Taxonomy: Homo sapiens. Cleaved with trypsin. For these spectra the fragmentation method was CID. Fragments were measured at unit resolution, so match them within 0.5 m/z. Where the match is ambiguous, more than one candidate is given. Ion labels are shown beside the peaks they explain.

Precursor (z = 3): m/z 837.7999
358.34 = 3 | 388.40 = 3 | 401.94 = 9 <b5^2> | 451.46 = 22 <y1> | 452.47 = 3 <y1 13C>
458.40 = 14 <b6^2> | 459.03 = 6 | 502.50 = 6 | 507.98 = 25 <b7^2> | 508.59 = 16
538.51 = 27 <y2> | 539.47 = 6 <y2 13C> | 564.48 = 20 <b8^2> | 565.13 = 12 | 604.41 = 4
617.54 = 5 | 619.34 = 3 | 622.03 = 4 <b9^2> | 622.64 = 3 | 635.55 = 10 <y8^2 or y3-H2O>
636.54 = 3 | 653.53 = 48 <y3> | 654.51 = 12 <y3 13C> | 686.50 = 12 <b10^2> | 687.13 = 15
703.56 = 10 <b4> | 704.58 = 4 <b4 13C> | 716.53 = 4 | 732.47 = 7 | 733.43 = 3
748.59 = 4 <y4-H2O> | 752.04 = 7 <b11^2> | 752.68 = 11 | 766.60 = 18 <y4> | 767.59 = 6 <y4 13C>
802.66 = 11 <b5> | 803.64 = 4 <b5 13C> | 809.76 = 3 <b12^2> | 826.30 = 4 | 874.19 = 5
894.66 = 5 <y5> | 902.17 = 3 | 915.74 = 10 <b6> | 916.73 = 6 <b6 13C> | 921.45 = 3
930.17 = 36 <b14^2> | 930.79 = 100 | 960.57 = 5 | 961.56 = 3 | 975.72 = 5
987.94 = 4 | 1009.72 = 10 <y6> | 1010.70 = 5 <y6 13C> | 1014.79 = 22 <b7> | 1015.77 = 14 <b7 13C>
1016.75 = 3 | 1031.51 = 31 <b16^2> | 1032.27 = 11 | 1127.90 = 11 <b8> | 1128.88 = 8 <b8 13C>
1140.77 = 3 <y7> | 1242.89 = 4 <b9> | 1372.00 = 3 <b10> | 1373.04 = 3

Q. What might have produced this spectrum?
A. (tmtpro)-GPMIVLVLDEMDQLDSK(tmtpro) 0.99

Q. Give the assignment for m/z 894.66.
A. You are looking at y5 at m/z 894.66, which corresponds to the last 5 residues (QLDSK), charge 1+.

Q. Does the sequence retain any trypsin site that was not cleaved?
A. There are none.

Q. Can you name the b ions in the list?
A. b4, b5, b6, b7, b8, b9, b10, b11, b12, b14 and b16.

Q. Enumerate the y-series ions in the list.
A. y1, y2, y3, y4, y5, y6 and y7.